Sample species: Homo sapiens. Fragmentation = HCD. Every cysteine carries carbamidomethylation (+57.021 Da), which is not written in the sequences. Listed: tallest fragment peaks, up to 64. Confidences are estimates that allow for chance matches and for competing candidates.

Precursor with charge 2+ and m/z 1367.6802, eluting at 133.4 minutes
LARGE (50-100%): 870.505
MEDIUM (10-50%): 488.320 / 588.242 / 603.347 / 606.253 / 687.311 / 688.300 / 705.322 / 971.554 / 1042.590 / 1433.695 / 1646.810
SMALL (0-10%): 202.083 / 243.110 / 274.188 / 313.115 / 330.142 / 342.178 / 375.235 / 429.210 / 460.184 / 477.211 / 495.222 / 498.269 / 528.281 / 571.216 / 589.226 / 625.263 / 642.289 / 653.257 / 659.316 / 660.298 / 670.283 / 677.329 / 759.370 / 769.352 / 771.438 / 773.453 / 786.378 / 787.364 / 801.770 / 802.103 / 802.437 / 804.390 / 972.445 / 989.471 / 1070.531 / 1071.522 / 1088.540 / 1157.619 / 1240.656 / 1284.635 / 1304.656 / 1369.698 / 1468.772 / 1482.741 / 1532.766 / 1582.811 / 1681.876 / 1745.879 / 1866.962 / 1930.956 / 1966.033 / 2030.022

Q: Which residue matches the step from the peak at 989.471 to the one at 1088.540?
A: It works out to 99.069, which fits valine (V) (residue mass 99.068).

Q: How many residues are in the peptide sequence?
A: 25 residues long.

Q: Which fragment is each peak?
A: 274.188 y2 +RV | 375.235 y3 +T | 488.320 y4 +L | 603.347 y5 +D | 773.453 y7 +GI | 870.505 y8 +P | 971.554 y9 +T | 1042.590 y10 +A | 1157.619 y11 +D | 1304.656 y12 +M(+15.99) | 1433.695 y13 +E | 1532.766 y14 +V | 1646.810 y15 +N | 1745.879 y16 +V | 1930.956 y18 +GQ | 2030.022 y19 +V | 606.253 b5 | 705.322 b6 +V | 804.390 b7 +V | 989.471 b9 +GQ | 1088.540 b10 +V | 1240.656 y12-CH4SO | 1369.698 y13-CH4SO | 1468.772 y14-CH4SO | 1582.811 y15-CH4SO | 1681.876 y16-CH4SO | 1866.962 y18-CH4SO | 1966.033 y19-CH4SO | 460.184 b4-H2O | 588.242 b5-H2O | 589.226 b5-NH3 | 687.311 b6-H2O | 688.300 b6-NH3 | 786.378 b7-H2O | 787.364 b7-NH3 | 972.445 b9-NH3 | 1070.531 b10-H2O | 1071.522 b10-NH3 | 1284.635 b12-NH3 | 677.329 a6 | 202.083 int. SN | 243.110 int. NQ | 330.142 int. SNQ | 342.178 int. NQV | 429.210 int. SNQV | 477.211 int. FSNQ

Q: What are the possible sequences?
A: EFSNQVVGQVNVEM(+15.99)DATPGIDLTRV
Reliability: 99%
Runners-up: none